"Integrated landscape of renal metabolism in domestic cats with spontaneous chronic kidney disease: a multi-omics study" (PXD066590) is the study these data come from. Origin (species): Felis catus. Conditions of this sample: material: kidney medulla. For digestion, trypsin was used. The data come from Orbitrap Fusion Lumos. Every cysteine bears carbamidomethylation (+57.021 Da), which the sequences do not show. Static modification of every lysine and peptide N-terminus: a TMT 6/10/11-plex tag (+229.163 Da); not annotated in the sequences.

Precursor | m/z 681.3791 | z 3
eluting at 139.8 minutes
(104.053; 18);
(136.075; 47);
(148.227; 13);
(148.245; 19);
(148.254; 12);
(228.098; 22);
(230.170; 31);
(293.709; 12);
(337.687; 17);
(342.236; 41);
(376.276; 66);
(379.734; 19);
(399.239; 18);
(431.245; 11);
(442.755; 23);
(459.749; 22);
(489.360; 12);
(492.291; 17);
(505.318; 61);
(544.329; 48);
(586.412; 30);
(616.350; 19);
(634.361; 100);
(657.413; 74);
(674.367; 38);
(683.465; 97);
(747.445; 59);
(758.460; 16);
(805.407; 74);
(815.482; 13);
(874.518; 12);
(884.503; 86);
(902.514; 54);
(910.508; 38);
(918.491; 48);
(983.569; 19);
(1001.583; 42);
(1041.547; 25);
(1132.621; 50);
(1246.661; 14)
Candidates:
#1 SNLITGSVMYIEEK [99%]
Mods: only the fixed ones
Molecular formula: C85[13C]8H154N18[15N]2O28S
Error: -0.8 ppm
Bonds covered: 12 of 13
Species: Felis catus
Precursor neutral mass: 2041.115 Da
Marked peaks:
(104.053; 18) [Imm-M];
(136.075; 47) [Imm-Y];
(148.227; 13) [none];
(148.245; 19) [none];
(148.254; 12) [none];
(228.098; 22) [none];
(230.170; 31) [tag ion];
(293.709; 12) [none];
(337.687; 17) [none];
(342.236; 41) [none];
(376.276; 66) [y1];
(379.734; 19) [none];
(399.239; 18) [none];
(431.245; 11) [b2];
(442.755; 23) [none];
(459.749; 22) [none];
(489.360; 12) [none];
(492.291; 17) [none];
(505.318; 61) [y2];
(544.329; 48) [b3];
(586.412; 30) [none];
(616.350; 19) [y3-H2O];
(634.361; 100) [y3];
(657.413; 74) [b4];
(674.367; 38) [none];
(683.465; 97) [none];
(747.445; 59) [y4];
(758.460; 16) [b5];
(805.407; 74) [none];
(815.482; 13) [b6];
(874.518; 12) [a7];
(884.503; 86) [b7-H2O];
(902.514; 54) [b7];
(910.508; 38) [y5];
(918.491; 48) [none];
(983.569; 19) [b8-H2O];
(1001.583; 42) [b8];
(1041.547; 25) [y6];
(1132.621; 50) [b9];
(1246.661; 14) [none]
Probably mixed in: ASTNAMLISAGLPPLK (3+), giving y2 489.360 | y3 586.412 | b5 674.367 | y4 683.465 | b6 805.407 | b7 918.491 | b11 1246.661